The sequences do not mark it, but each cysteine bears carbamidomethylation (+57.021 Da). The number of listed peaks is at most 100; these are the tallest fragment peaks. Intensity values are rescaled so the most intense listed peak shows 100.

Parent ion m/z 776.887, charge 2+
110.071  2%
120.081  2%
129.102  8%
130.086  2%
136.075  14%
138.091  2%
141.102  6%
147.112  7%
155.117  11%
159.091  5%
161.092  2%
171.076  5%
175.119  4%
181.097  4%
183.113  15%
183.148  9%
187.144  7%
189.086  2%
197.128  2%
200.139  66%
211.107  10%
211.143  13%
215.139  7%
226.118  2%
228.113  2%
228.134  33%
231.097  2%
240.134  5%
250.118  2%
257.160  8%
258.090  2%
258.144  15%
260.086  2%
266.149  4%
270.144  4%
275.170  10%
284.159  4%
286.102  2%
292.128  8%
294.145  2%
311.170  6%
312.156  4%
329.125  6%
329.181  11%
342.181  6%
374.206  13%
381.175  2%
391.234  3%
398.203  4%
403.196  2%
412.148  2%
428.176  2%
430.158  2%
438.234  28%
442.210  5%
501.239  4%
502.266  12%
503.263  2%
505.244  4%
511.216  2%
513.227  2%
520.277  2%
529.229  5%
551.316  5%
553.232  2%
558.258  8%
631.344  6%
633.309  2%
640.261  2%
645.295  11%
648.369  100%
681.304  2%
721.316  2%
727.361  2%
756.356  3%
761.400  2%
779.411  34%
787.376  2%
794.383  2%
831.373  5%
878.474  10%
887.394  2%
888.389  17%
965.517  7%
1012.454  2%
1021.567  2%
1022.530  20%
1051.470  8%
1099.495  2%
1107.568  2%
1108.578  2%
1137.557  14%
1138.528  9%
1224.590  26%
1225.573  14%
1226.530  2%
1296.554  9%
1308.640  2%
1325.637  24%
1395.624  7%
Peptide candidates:
1) NLTSDGSVMPLYQK, 0.99
Modifications: none
Calculated monoisotopic mass: 1551.7603 Da
Explained intensity: 71%
Bond coverage: 12 of 13
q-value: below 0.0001
Protein match: Protein HID1,Mitochondrial dicarboxylate carrier,Mitochondrial dicarboxylate transporter (MEDL_43904, A0A8S3TBQ1)
Residues: 90-103
Fragment assignments: y1-H2O = 129.102 | y1-NH3 = 130.086 | imm(Y) = 136.075 | y1 = 147.112 | int(TS-CO) = 161.092 | int(TS-H2O) = 171.076 | int(PL-CO) = 183.148 | int(LT-CO) = 187.144 | int(TS) = 189.086 | int(LT-H2O) = 197.128 | a2 = 200.139 | b2-NH3 = 211.107 | int(PL) = 211.143 | int(LT) = 215.139 | b2 = 228.134 | y2-H2O = 257.160 | y2-NH3 = 258.144 | int(SDG) = 260.086 | y2 = 275.170 | int(YQ) = 292.128 | b3-H2O = 311.170 | b3-NH3 = 312.156 | b3 = 329.181 | int(MPL) = 342.181 | int(PLY) = 374.206 | b4-H2O = 398.203 | y3 = 438.234 | int(PLYQ) = 502.266 | int(MPLY) = 505.244 | b5-H2O = 513.227 | y4 = 551.316 | y5-NH3 = 631.344 | y5 = 648.369 | b8-H2O = 756.356 | y6 = 779.411 | y7 = 878.474 | b9-H2O = 887.394 | y8 = 965.517 | y9 = 1022.530 | y10 = 1137.557 | y11 = 1224.590 | y12 = 1325.637

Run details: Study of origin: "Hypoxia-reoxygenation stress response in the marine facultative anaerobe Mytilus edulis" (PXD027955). The origin of the sample is Mytilus edulis. Sample conditions: material: digestive gland mitochondria; extract: phosphoprotein enrichment; treatment: normoxic control. Digestion enzyme: trypsin. Recorded on Q Exactive.